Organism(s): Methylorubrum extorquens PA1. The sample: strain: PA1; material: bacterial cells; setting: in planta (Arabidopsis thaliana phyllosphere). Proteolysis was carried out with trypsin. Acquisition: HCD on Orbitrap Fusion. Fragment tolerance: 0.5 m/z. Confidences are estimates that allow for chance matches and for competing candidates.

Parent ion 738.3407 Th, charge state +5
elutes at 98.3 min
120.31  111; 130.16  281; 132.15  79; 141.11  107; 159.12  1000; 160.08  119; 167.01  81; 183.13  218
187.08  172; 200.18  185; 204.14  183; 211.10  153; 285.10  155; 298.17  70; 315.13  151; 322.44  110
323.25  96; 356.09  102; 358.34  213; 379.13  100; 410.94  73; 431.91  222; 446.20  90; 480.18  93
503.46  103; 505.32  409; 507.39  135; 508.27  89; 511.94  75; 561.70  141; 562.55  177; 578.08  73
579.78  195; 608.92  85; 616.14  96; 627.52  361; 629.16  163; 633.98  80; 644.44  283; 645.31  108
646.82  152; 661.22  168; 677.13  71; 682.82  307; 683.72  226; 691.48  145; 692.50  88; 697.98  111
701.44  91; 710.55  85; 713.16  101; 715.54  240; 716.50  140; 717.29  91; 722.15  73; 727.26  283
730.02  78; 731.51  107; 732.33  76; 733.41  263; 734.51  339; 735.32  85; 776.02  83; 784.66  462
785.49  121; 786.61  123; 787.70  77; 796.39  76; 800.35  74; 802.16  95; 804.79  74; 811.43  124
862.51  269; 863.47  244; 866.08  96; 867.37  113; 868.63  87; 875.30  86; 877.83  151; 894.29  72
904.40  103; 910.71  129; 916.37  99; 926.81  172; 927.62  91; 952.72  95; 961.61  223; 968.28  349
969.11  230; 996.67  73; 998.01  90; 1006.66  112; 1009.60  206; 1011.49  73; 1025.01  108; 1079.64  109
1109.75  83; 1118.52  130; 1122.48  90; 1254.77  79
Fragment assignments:
  322.44 y2 +FR
  379.13 y3 +G
  507.39 y4 +Q
  644.44 y5 +H
  715.54 y6 +A
  862.51 y7 +F
  431.91 y7++
  1009.60 y8 +F
  505.32 y8++
  1122.48 y9 +L
  627.52 y10++ +M
  784.66 y13++ +DAQ
  1079.64 y18++
  187.08 b2 +DA
  315.13 b3 +Q
  910.71 b16++
  968.28 b17++ +D
  1118.52 b19++ +WD
  298.17 b3-NH3
  120.31 Imm-F
  159.12 Imm-W
  645.31 y5 isotope
  716.50 y6 isotope
Rank 1: DAQPIMFHHGWPLSSDDWDAQMLFFAHQGFR
Confidence: 99%
Calculated mass: 3686.6612 Da | Bond coverage: 16 of 30 | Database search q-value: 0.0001 | Order taken from the database: D1-A2, P4-L13, S14-D16, A20-Q21, F30-R31